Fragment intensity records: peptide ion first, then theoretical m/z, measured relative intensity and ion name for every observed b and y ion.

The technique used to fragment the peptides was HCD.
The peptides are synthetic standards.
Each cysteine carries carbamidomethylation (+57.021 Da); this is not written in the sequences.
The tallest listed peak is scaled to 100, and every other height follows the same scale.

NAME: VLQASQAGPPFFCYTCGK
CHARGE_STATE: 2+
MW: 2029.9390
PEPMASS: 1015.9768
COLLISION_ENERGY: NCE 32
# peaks
147.113  6 = y(1)+
204.134  14 = y(2)+
213.160  28 = b(2)+
341.218  56 = b(3)+
364.165  31 = y(3)+
412.255  19 = b(4)+
465.213  33 = y(4)+
499.287  14 = b(5)+
627.346  8 = b(6)+
628.276  23 = y(5)+
638.778  15 = y(10)++
698.383  9 = b(7)+
755.405  6 = b(8)+
788.307  44 = y(6)+
935.375  32 = y(7)+
1082.443  7 = y(8)+
1179.496  27 = y(9)+
1276.549  100 = y(10)+
1333.570  80 = y(11)+
1404.608  33 = y(12)+
1532.666  5 = y(13)+
1619.698  10 = y(14)+
1690.735  8 = y(15)+

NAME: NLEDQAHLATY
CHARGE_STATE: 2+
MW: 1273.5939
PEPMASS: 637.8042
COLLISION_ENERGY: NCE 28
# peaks
182.081  47 = y(1)+
228.134  88 = b(2)+
283.129  66 = y(2)+
354.166  3 = y(3)+
357.177  32 = b(3)+
404.683  3 = b(7)++
461.225  4 = b(8)++
467.250  2 = y(4)+
472.204  5 = b(4)+
496.743  5 = b(9)++
547.267  7 = b(10)++
580.783  6 = y(10)++
600.262  2 = b(5)+
604.309  23 = y(5)+
671.299  4 = b(6)+
675.346  14 = y(6)+
803.405  12 = y(7)+
808.358  11 = b(7)+
918.432  47 = y(8)+
921.442  14 = b(8)+
992.480  33 = b(9)+
1047.474  100 = y(9)+
1093.527  8 = b(10)+
1160.558  3 = y(10)+

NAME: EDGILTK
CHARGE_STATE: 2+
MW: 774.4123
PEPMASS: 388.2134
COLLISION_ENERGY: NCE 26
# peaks
147.113  40 = y(1)+
245.077  3 = b(2)+
248.160  67 = y(2)+
361.245  100 = y(3)+
474.329  5 = y(4)+
531.350  36 = y(5)+
646.377  11 = y(6)+

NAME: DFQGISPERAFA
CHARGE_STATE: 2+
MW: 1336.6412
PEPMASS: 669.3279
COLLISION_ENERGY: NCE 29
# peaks
237.123  5 = y(2)+
263.103  13 = b(2)+
345.682  3 = y(6)++
389.198  2 = y(7)++
391.161  12 = b(3)+
448.183  39 = b(4)+
464.262  4 = y(4)+
538.280  4 = y(10)++
561.267  8 = b(5)+
593.304  1 = y(5)+
648.299  3 = b(6)+
690.357  43 = y(6)+
777.389  100 = y(7)+
890.473  14 = y(8)+
947.495  58 = y(9)+
1030.495  3 = b(9)+
1075.553  6 = y(10)+
1101.532  7 = b(10)+

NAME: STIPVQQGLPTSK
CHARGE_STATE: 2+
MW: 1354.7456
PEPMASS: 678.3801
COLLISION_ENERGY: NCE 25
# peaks
189.087  5 = b(2)+
302.171  2 = b(3)+
429.738  1 = y(8)++
432.245  13 = y(4)+
527.798  100 = y(10)++
584.340  14 = y(11)++
602.351  4 = y(6)+
730.409  4 = y(7)+
858.468  5 = y(8)+
924.515  1 = b(9)+
957.536  2 = y(9)+
1054.589  42 = y(10)+

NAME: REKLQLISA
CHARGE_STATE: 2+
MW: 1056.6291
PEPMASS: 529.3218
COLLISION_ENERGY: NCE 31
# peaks
177.087  35 = y(2)+
264.169  1 = b(4)++
286.151  7 = b(2)+
290.171  8 = y(3)+
328.198  5 = b(5)++
384.740  100 = b(6)++
403.255  2 = y(4)+
441.282  88 = b(7)++
484.798  19 = b(8)++
527.330  11 = b(4)+
655.389  23 = b(5)+
768.473  32 = b(6)+
881.557  16 = b(7)+

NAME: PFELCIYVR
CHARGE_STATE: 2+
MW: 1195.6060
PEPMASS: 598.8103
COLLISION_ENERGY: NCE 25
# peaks
175.119  8 = y(1)+
245.128  49 = b(2)+
274.187  5 = y(2)+
374.171  35 = b(3)+
437.251  14 = y(3)+
487.255  15 = b(4)+
550.335  8 = y(4)+
647.286  6 = b(5)+
710.365  46 = y(5)+
760.370  6 = b(6)+
823.449  46 = y(6)+
923.433  2 = b(7)+
952.492  100 = y(7)+
1022.502  5 = b(8)+
1099.560  47 = y(8)+

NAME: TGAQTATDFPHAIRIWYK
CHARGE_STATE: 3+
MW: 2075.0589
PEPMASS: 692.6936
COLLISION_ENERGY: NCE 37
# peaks
147.113  26 = y(1)+
159.076  95 = b(2)+
230.114  41 = b(3)+
310.176  21 = y(2)+
358.172  6 = b(4)+
496.255  11 = y(3)+
543.814  37 = y(8)++
592.340  63 = y(9)++
665.875  28 = y(10)++
723.388  10 = y(11)++
765.441  22 = y(5)+
773.912  10 = y(12)++
809.430  17 = y(13)++
859.954  18 = y(14)++
878.525  25 = y(6)+
949.562  52 = y(7)+
1086.621  38 = y(8)+
1183.673  100 = y(9)+
1330.742  26 = y(10)+
1445.769  10 = y(11)+
1546.817  6 = y(12)+

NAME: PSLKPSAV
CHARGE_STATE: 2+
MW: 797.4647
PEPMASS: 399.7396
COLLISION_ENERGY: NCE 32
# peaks
118.086  19 = y(1)+
185.092  35 = b(2)+
189.123  10 = y(2)+
276.155  6 = y(3)+
298.176  9 = b(3)+
305.682  2 = b(6)++
341.200  6 = b(7)++
373.208  100 = y(4)+
426.271  13 = b(4)+
501.303  22 = y(5)+
523.324  1 = b(5)+
610.356  2 = b(6)+
614.387  9 = y(6)+
681.393  6 = b(7)+
701.419  31 = y(7)+

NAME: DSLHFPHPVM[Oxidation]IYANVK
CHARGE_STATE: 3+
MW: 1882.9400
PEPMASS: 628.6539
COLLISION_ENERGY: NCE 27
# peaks
147.113  24 = y(1)+
203.066  10 = b(2)+
246.181  8 = y(2)+
360.224  4 = y(3)+
417.698  23 = b(7)++
427.726  2 = y(7)++
431.261  5 = y(4)+
453.209  34 = b(4)+
466.225  9 = b(8)++
477.260  1 = y(8)++
515.759  30 = b(9)++
525.786  100 = y(9)++
589.277  16 = b(10)++
594.325  40 = y(5)+
600.278  38 = b(5)+
642.842  30 = y(11)++
645.819  13 = b(11)++
697.330  3 = b(6)+
707.409  15 = y(6)+
716.376  39 = y(12)++
727.350  9 = b(12)++
762.869  15 = b(13)++
784.906  32 = y(13)++
819.890  25 = b(14)++
834.389  50 = b(7)+
841.448  8 = y(14)++
854.444  33 = y(7)+
869.424  7 = b(15)++
953.512  6 = y(8)+
1050.565  18 = y(9)+
1284.677  5 = y(11)+

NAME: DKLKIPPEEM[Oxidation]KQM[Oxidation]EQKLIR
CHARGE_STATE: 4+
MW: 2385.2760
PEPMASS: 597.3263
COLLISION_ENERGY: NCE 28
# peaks
175.119  7 = y(1)+
244.129  10 = b(2)+
348.226  3 = b(6)++
357.213  7 = b(3)+
485.308  3 = b(4)+
564.620  3 = y(13)+++
595.340  7 = y(9)++
596.971  100 = y(14)+++
598.392  10 = b(5)+
634.666  3 = y(15)+++
677.364  7 = y(16)+++
715.059  7 = y(17)+++
733.379  7 = y(11)++
846.426  10 = y(13)++
894.953  17 = y(14)++

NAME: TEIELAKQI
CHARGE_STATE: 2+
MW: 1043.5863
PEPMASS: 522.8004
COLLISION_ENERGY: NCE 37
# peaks
132.102  8 = y(1)+
231.098  100 = b(2)+
260.160  14 = y(2)+
344.182  9 = b(3)+
388.255  21 = y(3)+
459.293  13 = y(4)+
473.224  6 = b(4)+
572.377  11 = y(5)+
586.308  2 = b(5)+
701.419  8 = y(6)+
814.503  3 = y(7)+
913.499  3 = b(8)+